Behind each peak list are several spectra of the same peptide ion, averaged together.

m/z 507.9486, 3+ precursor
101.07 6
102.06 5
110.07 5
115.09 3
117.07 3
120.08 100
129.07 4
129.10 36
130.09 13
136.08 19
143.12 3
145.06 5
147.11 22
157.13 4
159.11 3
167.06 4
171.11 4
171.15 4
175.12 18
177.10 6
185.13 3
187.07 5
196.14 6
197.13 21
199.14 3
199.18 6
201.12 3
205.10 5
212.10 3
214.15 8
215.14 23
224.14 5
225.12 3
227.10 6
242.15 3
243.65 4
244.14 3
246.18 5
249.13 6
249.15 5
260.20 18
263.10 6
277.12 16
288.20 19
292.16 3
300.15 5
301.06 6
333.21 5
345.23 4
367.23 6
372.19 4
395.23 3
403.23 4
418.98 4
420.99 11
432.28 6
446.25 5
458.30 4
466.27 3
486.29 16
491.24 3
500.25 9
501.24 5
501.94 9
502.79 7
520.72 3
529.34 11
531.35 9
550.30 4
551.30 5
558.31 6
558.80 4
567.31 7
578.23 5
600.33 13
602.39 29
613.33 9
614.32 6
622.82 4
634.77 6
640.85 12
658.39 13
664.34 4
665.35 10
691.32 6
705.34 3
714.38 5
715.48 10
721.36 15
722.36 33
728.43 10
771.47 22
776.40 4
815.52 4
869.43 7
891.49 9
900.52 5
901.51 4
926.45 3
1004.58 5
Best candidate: QLFELYKNPELK, probability 99%
Protein: 6-phospho-beta-glucosidase (chbF, P17411)
Fragment assignments: a1 at 101.07, imm(E) at 102.06, imm(F) at 120.08, y1-H2O at 129.10, y1-NH3 at 130.09, imm(Y) at 136.08, y1 at 147.11, a2 at 214.15, b2-H2O at 224.14, b2-NH3 at 225.12, b2 at 242.15, y4 2+ at 243.65, y2 at 260.20, b3-NH3 at 372.19, y7 2+ at 446.25, y4 at 486.29, b4-H2O at 500.25, precursor-H2O 3+ at 501.94, y8 2+ at 502.79, y5 at 600.33, b5-H2O at 613.33, b5-NH3 at 614.32, b10-H2O 2+ at 622.82, y10 2+ at 640.85, y6 at 728.43, b6-H2O at 776.40, y7 at 891.49, y8 at 1004.58

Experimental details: Taxonomy: Escherichia coli. Precursor fragmentation: HCD.